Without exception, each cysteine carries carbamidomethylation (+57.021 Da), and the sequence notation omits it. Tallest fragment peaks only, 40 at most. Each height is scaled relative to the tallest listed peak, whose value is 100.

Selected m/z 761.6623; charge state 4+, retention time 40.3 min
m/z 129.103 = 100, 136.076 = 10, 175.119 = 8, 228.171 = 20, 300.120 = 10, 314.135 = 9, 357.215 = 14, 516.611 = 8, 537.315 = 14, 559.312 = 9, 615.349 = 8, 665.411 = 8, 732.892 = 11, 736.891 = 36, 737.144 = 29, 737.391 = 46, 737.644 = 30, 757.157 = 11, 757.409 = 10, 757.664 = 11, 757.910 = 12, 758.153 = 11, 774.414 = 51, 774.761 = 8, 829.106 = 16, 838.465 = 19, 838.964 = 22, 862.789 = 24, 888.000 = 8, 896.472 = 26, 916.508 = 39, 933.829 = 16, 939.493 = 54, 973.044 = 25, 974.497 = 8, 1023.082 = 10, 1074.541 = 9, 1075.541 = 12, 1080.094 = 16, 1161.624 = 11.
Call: VKETTYYDVLGVKPNATQEELKKAYR (0.99)
Molecular formula: C137H219N35O43
Calculated mass: 3042.6026 Da
Error: +5.7 ppm
Cleavages seen: 15 of 25
Protein match: DnaJ homolog subfamily A member 1 (DNAJA1, P31689)
Species: Homo sapiens
Neutral mass: 3042.620 Da
Residues the ladder does not order: D8-V9, P14-L21, K23-Y25
Peak assignments: 175.119 = y1; 537.315 = y4; 665.411 = y5; 774.414 = y13^2; 516.611 = y13^3; 838.465 = y14^2; 888.000 = y15^2; 916.508 = y16^2; 973.044 = y17^2; 1080.094 = y19^2; 1161.624 = y20^2; 774.761 = y20^3; 829.106 = y21^3; 862.789 = y22^3; 896.472 = y23^3; 939.493 = y24^3; 736.891 = y25^4; 228.171 = b2; 357.215 = b3; 559.312 = b5; 757.157 = parent-18^4; 757.409 = parent-17^4; 136.076 = Y immonium; 737.144 = y25^4 isotope; 737.391 = y25^4 2nd isotope; 737.644 = y25^4 3rd isotope; 757.664 = parent-17^4 isotope; 757.910 = parent-17^4 2nd isotope; 838.964 = y14^2 isotope

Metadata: Sample species: Homo sapiens. Digestion of the proteins employed trypsin. Precursors were fragmented using HCD.